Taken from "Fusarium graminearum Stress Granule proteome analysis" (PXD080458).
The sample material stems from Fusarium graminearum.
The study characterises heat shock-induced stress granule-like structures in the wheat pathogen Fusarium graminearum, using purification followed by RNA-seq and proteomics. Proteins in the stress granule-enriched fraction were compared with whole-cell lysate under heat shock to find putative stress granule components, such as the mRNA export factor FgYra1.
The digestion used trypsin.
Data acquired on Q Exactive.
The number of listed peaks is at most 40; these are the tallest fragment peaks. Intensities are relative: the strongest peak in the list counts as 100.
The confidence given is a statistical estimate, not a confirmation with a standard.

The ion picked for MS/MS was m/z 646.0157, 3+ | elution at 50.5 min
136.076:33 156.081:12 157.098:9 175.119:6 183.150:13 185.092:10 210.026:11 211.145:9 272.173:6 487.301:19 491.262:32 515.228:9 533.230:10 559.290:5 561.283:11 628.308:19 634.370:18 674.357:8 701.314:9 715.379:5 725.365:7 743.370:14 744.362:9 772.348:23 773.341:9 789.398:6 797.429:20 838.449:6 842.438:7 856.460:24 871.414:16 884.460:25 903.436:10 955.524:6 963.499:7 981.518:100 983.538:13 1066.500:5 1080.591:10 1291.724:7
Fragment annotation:
175.119,y1
272.173,y2
487.301,y4
634.370,y5
797.429,y6
884.460,y7
981.518,y8
491.262,y8^2
1080.591,y9
211.145,b2
559.290,b6
743.370,b8
856.460,b9
955.524,b10
963.499,y8-H2O
628.308,b7-H2O
725.365,b8-H2O
838.449,b9-H2O
183.150,a2
715.379,a8
157.098,int PS-CO
185.092,int PS
136.076,imm. Y
Interpretation: IPSGFGSPIVPSYFSKPR 0.98
Modifications: none; Molecular formula: C92H138N22O24; Error: -0.1 ppm; Share of listed intensity explained: 70%; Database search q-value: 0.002; Source protein: Band 7 domain-containing protein (FUG_LOCUS89535, A0A2H3H408); Position in protein: 46-63; Observed mass: 1935.025 Da; Cleavage: one end was not made by the enzyme; Order not shown by the fragments: I1-P2, S3-G6, S7-P8, S15-K16